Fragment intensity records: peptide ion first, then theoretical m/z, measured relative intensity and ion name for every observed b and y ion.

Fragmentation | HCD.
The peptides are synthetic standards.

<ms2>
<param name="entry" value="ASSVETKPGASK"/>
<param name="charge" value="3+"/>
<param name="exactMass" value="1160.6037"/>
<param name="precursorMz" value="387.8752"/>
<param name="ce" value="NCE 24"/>
<moz>147.113 159.076 230.132 234.145 246.108 344.703 352.185 362.203 409.224 458.759 459.256 502.275 545.791 587.351 688.399 800.415 817.441 916.510</moz>
<relInt>15 39 6 7 5 15 10 7 44 49 71 100 93 10 32 2 48 5</relInt>
<label>"y1" "b2" "y5++" "y2" "b3" "y7++" "b7++" "y4" "y8++" "y9++" "y5" "y10++" "y11++" "y6" "y7" "b8" "y8" "y9"</label>
</ms2>

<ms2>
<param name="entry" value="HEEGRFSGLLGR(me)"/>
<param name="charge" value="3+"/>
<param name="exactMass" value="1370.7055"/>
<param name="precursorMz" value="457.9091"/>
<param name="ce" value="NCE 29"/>
<moz>189.135 246.156 267.109 305.141 359.240 450.702 472.324 488.788 507.244 529.346 553.309 563.786 616.378 617.831 763.446</moz>
<relInt>3 3 10 3 5 1 1 19 2 5 50 2 4 100 3</relInt>
<label>"y1" "y2" "b2" "b5++" "y3" "b8++" "y4" "y9++" "b9++" "y5" "y10++" "b10++" "y6" "y11++" "y7"</label>
</ms2>

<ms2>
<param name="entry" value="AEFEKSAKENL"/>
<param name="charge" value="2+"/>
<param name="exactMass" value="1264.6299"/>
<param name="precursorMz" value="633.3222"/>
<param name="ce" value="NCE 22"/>
<moz>201.087 246.145 348.155 375.187 395.227 477.198 503.282 510.753 533.282 567.775 574.320 597.804 605.293 661.352 692.325 763.362 789.446 891.457 918.489 1020.500 1065.557</moz>
<relInt>39 21 14 11 3 27 11 7 100 61 7 12 9 41 6 13 28 16 17 18 16</relInt>
<label>"b2" "y2" "b3" "y3" "y7++" "b4" "y4" "b9++" "y9++" "b10++" "y5" "y10++" "b5" "y6" "b6" "b7" "y7" "b8" "y8" "b9" "y9"</label>
</ms2>

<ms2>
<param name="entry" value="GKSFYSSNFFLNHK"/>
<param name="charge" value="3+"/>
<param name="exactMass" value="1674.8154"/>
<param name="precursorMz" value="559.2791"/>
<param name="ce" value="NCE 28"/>
<moz>137.081 147.113 186.124 256.153 273.156 284.172 329.687 335.663 398.215 403.221 420.224 436.201 460.243 503.759 509.735 511.299 547.275 583.287 628.807 658.367 670.320 702.341 745.857 757.352 765.362 805.436 871.394 919.478 1006.510 1018.463 1093.542 1165.531 1256.606</moz>
<relInt>2 7 67 4 8 17 19 1 27 20 9 4 13 12 5 62 22 12 38 95 10 24 100 12 2 36 33 16 13 15 21 3 10</relInt>
<label>"b3++" "y1" "b2" "y4++" "b3" "y2" "y5++" "b6++" "y3" "y6++" "b4" "b8++" "y7++" "y8++" "b9++" "y4" "y9++" "b5" "y10++" "y5" "b6" "y11++" "y12++" "b7" "b13++" "y6" "b8" "y7" "y8" "b9" "y9" "b10" "y10"</label>
</ms2>

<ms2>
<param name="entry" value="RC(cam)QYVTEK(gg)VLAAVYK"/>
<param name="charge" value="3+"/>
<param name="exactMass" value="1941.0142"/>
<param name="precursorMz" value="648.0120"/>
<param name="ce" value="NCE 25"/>
<moz>147.113 304.634 310.176 354.168 404.692 409.245 445.198 480.282 503.308 551.319 567.830 590.282 608.261 618.353 639.817 664.403 696.359 707.329 731.877 763.471 767.396 808.377 816.930 898.462 937.420 1005.609 1134.652 1235.699</moz>
<relInt>20 11 36 10 13 9 18 17 38 39 17 39 36 51 32 96 18 100 11 72 13 48 23 11 53 24 16 20</relInt>
<label>"y1" "b4++" "y2" "b5++" "b6++" "y3" "b3" "y4" "y8++" "y5" "y9++" "b8++" "b4" "y10++" "b9++" "y6" "b10++" "b5" "b11++" "y7" "b12++" "b6" "b13++" "b14++" "b7" "y8" "y9" "y10"</label>
</ms2>